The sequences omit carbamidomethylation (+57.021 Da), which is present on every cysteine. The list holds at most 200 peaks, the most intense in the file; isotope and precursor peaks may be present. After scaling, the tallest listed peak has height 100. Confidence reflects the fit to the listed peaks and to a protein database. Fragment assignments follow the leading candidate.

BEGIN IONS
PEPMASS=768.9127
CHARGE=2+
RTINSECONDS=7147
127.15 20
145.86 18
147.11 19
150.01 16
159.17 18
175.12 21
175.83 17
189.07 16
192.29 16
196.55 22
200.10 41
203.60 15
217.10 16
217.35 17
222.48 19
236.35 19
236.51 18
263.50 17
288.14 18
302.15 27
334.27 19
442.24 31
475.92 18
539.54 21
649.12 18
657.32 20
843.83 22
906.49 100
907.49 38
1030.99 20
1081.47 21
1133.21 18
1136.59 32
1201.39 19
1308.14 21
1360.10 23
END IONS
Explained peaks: 175.12 (y1+ +R), 906.49 (y7+), 1136.59 (y9+ +MV), 189.07 (b2+ +GM), 302.15 (b3+ +I), 907.49 (y7+ iso1)
Possible sequences:
1) GMIVMVPTWPLHR | 90%
Mods: none
Elemental formula: C71H113N19O15S2
Theoretical neutral mass: 1535.8105 Da
Bond coverage: 5 of 12
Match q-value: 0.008
Precursor neutral mass: 1535.811 Da

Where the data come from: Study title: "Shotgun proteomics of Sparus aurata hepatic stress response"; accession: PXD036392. This one is from Sparus aurata. Recorded for this sample: material: liver; trial: hypoxia; time: 48 h. Protein digestion was performed with trypsin. The mass spectrometer used for acquisition was Q Exactive.